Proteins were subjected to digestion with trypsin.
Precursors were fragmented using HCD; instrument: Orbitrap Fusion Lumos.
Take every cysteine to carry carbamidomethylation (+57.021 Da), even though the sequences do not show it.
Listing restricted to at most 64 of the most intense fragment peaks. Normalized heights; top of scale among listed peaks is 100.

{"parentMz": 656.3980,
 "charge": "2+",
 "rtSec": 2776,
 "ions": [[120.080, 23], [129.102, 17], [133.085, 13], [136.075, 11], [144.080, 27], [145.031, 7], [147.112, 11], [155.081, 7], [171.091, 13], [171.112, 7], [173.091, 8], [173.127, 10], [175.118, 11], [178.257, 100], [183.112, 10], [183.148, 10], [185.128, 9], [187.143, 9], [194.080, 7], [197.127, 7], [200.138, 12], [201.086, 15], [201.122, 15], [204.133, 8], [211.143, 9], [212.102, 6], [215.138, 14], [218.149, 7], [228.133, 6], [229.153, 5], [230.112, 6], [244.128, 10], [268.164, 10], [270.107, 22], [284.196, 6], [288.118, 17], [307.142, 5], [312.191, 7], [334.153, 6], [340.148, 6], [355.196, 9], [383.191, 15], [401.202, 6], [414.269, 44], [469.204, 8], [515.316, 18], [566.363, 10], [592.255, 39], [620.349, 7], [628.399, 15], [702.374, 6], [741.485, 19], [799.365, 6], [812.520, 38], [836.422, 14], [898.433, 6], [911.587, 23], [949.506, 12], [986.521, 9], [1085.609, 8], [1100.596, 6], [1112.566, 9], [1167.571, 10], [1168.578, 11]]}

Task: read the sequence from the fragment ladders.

From precursor m/z 656.3980 and charge 2+, the neutral mass comes to 1310.781 Da.

y series read C-terminus first; origin at water plus a proton (19.018):
y1 147.112: +128.094 = K
y2 218.149: +71.037 = A
y4 414.269: +196.120 = a gap that may be P + V (this step gives no order)
y5 515.316: +101.047 = T
y6 628.399: +113.083 = L/I
y7 741.485: +113.086 = L/I
y8 812.520: +71.035 = A
y9 911.587: +99.067 = V
What is left from the last y ion to MH+: 400.20 = a gap, not read here

b series, read from the N-terminus, starting from a proton (1.007):
b2 201.086: +200.079 = a gap that may be A + E (this step gives no order)
b3 288.118: +87.032 = S
b4 401.202: +113.084 = L/I

Together the steps give [200.079 Da]SLVALLT[196.120 Da]AK, with each open stretch written as its mass. L = Leu or Ile.

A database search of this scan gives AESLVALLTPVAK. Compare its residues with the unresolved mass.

200.079: AE, 200.080 by calculation
196.120: PV, 196.121 by calculation
The peptide's calculated mass is 1310.781 Da.

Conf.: 0.99
Annotated peaks: y1 at 147.112, y2 at 218.149, y4 at 414.269, y5 at 515.316, y6 at 628.399, y7 at 741.485, y8 at 812.520, y9 at 911.587, b2 at 201.086, b3 at 288.118, b4 at 401.202, y1-H2O at 129.102, y2-H2O at 200.138, y2-NH3 at 201.122, b3-H2O at 270.107, b4-H2O at 383.191, a2 at 173.091, int PVA at 268.164, int LVA at 284.196, int LTP at 312.191